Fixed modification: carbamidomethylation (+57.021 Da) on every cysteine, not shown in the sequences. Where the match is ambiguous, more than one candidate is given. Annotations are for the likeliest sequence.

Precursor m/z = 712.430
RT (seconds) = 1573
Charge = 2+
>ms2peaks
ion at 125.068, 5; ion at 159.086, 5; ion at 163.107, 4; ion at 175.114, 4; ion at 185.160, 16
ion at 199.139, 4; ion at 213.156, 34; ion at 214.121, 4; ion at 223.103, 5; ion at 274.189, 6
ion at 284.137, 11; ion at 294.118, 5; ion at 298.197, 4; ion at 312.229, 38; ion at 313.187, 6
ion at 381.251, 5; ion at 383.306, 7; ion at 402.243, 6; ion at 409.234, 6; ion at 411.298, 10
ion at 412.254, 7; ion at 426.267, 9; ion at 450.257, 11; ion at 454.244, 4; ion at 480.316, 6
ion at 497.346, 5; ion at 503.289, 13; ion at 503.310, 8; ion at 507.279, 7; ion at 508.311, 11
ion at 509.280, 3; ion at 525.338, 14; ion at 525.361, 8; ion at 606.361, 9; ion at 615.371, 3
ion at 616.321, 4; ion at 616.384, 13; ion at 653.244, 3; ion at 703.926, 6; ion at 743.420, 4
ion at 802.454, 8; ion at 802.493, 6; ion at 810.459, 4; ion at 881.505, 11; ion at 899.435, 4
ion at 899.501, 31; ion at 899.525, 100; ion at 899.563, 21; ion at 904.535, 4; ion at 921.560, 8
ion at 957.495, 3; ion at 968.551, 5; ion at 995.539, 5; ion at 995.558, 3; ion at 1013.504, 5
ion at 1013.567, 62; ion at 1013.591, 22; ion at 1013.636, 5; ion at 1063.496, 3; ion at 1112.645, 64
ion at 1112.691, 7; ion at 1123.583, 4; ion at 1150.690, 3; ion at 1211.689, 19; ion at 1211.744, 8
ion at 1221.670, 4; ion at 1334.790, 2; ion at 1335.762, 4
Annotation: {"213.156": "b2", "274.189": "y2", "284.137": "internal PW", "312.229": "b3", "313.187": "internal VVN", "402.243": "y3", "411.298": "b4", "426.267": "internal LVVN", "450.257": "y7^2", "497.346": "a5", "503.289": "y4", "507.279": "y8^2", "508.311": "b5-17", "525.338": "b5", "616.384": "y5", "802.454": "y6", "881.505": "y7-18", "899.501": "y7", "904.535": "b8-17", "921.560": "b8", "995.539": "y8-18", "1013.567": "y8", "1211.689": "y10"}
Plausible peptides:
* VLVVNPWLTQVR: high, 99%
Modifications: none; Elemental formula: C67H110N18O16; Calculated monoisotopic mass: 1422.8347 Da; Explained intensity: 46%; Cleavages seen: 9 of 11; Residues the ladder does not order: V1-L2, V11-R12

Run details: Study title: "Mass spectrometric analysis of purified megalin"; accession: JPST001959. In terms of species, the sample is from Rattus rattus. Sample conditions: extract: purified megalin with co-purified proteins. Proteins were proteolysed with trypsin. MS/MS acquired on TripleTOF 5600.